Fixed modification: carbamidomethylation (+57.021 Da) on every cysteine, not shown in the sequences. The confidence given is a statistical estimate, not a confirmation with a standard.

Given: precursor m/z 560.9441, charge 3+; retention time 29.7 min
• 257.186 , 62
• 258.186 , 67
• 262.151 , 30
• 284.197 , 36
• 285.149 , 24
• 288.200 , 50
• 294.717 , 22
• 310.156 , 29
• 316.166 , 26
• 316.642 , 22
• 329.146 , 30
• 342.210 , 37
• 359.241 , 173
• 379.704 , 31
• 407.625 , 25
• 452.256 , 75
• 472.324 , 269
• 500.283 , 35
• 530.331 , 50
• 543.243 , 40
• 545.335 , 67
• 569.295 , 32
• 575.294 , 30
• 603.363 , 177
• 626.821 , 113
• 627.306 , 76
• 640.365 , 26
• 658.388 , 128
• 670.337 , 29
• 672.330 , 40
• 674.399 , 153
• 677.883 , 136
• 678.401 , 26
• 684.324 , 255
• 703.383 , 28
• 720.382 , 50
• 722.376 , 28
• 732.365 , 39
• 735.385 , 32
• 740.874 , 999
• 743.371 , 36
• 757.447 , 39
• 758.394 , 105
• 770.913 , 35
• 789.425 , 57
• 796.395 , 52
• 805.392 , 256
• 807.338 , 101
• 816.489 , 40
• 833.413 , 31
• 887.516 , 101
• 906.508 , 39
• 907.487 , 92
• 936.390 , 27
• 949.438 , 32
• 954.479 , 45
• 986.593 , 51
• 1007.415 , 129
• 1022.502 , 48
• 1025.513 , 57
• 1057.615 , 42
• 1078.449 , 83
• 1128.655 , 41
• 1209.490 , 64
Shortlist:
* AELDRFCDAMIAIR (0.99)
Molecular formula: C71H117N21O22S2 | Calculated mass: 1679.8123 Da | Precursor error: -1.1 ppm | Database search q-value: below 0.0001 | Source protein: Glycine dehydrogenase (decarboxylating) (gcvP, A0A7Y4MRW8) | Location: 868-881 | Taxon: Myxococcus xanthus | Measured neutral mass: 1679.810 Da
Labelled peaks: [(288.200, "y_2"), (316.166, "internal AMI"), (342.210, "y_3-NH3"), (359.241, "y_3"), (472.324, "y_4"), (603.363, "y_5"), (626.821, "y_10^2+"), (674.399, "y_6"), (684.324, "y_11^2+"), (732.365, "b_6"), (740.874, "y_12^2+"), (789.425, "y_7"), (796.395, "y_13-H2O^2+"), (805.392, "y_13^2+"), (1007.415, "b_8"), (1078.449, "b_9"), (1209.490, "b_10")]

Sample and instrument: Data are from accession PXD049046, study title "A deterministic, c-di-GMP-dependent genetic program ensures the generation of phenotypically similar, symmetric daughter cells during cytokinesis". Derived from Myxococcus xanthus. Sample conditions: material: cells; treatment: biotin 100 µM and cephalexin 35 µg/ml; time: 4 h; medium: 1% CTT liquid medium; extract: streptavidin enrichment of biotinylated proteins, on-bead tryptic digest. The digesting enzyme was trypsin. Recorded with HCD fragmentation (instrument: Orbitrap Exploris 480).